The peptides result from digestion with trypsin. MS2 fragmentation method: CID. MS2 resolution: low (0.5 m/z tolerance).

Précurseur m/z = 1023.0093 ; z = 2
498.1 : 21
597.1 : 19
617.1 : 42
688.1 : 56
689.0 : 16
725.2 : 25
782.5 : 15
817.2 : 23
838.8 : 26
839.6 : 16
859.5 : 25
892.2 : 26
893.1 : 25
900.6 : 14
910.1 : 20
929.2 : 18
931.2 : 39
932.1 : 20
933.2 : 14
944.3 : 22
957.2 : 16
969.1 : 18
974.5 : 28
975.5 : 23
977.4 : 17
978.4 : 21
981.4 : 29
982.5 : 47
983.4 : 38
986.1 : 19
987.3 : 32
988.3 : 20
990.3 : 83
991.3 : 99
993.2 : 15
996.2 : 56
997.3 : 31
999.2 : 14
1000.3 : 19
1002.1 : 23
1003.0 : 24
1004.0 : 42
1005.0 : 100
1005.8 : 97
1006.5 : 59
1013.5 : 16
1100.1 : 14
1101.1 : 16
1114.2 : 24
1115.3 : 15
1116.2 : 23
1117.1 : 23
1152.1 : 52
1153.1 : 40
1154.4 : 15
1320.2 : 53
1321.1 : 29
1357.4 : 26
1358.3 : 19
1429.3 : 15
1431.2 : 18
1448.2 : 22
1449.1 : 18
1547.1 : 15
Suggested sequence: ILTAVVQGM[Oxidation]NANEANNDVR (very strong, 99%)
Theoretical neutral mass: 2044.0008 Da
Neutral mass: 2044.004 Da
Order not shown by the fragments: I1-T3, A4-V5, G8-M9, N10-A11, N15-R19
Identified fragments:
498.1 : 21 b5
597.1 : 19 b6
617.1 : 42 y5
688.1 : 56 y6
689.0 : 16 y6 M+1
725.2 : 25 b7
782.5 : 15 n/a
817.2 : 23 y7
838.8 : 26 n/a
839.6 : 16 n/a
859.5 : 25 y16++
892.2 : 26 n/a
893.1 : 25 n/a
900.6 : 14 n/a
910.1 : 20 n/a
929.2 : 18 b9
931.2 : 39 y8
932.1 : 20 y8 M+1
933.2 : 14 n/a
944.3 : 22 n/a
957.2 : 16 n/a
969.1 : 18 n/a
974.5 : 28 n/a
975.5 : 23 n/a
977.4 : 17 n/a
978.4 : 21 n/a
981.4 : 29 n/a
982.5 : 47 n/a
983.4 : 38 n/a
986.1 : 19 n/a
987.3 : 32 n/a
988.3 : 20 n/a
990.3 : 83 n/a
991.3 : 99 n/a
993.2 : 15 n/a
996.2 : 56 n/a
997.3 : 31 n/a
999.2 : 14 n/a
1000.3 : 19 n/a
1002.1 : 23 n/a
1003.0 : 24 n/a
1004.0 : 42 n/a
1005.0 : 100 n/a
1005.8 : 97 n/a
1006.5 : 59 n/a
1013.5 : 16 n/a
1100.1 : 14 n/a
1101.1 : 16 n/a
1114.2 : 24 n/a
1115.3 : 15 n/a
1116.2 : 23 y10
1117.1 : 23 n/a
1152.1 : 52 n/a
1153.1 : 40 n/a
1154.4 : 15 n/a
1320.2 : 53 y12
1321.1 : 29 y12 M+1
1357.4 : 26 b13
1358.3 : 19 b13 M+1
1429.3 : 15 n/a
1431.2 : 18 n/a
1448.2 : 22 n/a
1449.1 : 18 n/a
1547.1 : 15 n/a